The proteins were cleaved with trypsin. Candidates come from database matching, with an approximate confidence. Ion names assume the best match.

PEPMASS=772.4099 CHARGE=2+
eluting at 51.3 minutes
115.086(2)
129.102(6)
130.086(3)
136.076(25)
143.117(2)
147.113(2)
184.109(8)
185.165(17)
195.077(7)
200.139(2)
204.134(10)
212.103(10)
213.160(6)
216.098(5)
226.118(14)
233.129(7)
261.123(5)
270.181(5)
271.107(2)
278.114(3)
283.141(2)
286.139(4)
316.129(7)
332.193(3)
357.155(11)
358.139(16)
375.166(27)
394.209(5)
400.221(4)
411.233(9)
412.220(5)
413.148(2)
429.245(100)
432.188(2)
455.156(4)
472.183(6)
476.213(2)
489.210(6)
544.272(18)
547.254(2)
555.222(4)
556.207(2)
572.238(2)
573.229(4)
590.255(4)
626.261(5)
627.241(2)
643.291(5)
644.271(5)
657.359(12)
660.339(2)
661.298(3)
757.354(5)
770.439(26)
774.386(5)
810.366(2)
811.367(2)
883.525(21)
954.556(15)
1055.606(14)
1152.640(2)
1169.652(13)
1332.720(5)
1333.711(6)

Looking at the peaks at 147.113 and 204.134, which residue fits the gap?
The residue mass of glycine (G) is 57.021, which matches the gap of 57.021.

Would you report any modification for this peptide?
None to report.

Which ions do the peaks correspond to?
147.113 = y1 +K; 204.134 = y2 +G; 332.193 = y3 +Q; 429.245 = y4 +P; 544.272 = y5 +D; 657.359 = y6 +I; 770.439 = y7 +I; 883.525 = y8 +I; 954.556 = y9 +A; 1055.606 = y10 +T; 1169.652 = y11 +N; 1332.720 = y12 +Y; 212.103 = b2 +NP; 375.166 = b3 +Y; 489.210 = b4 +N; 590.255 = b5 +T; 661.298 = b6 +A; 774.386 = b7 +I; 129.102 = y1-H2O; 130.086 = y1-NH3; 411.233 = y4-H2O; 412.220 = y4-NH3; 195.077 = b2-NH3; 357.155 = b3-H2O; 358.139 = b3-NH3; 472.183 = b4-NH3; 573.229 = b5-NH3; 643.291 = b6-H2O; 644.271 = b6-NH3; 757.354 = b7-NH3; 184.109 = a2; 216.098 = int NT; 226.118 = int PQ; 233.129 = int PY-CO; 261.123 = int PY; 278.114 = int YN; 283.141 = int PQG; 400.221 = int NTAI; 476.213 = int PYNT; 547.254 = int PYNTA; 660.339 = int PYNTAI; 136.076 = imm(Y)

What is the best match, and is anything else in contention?
NPYNTAIIIDPQGK
ID confidence: 0.99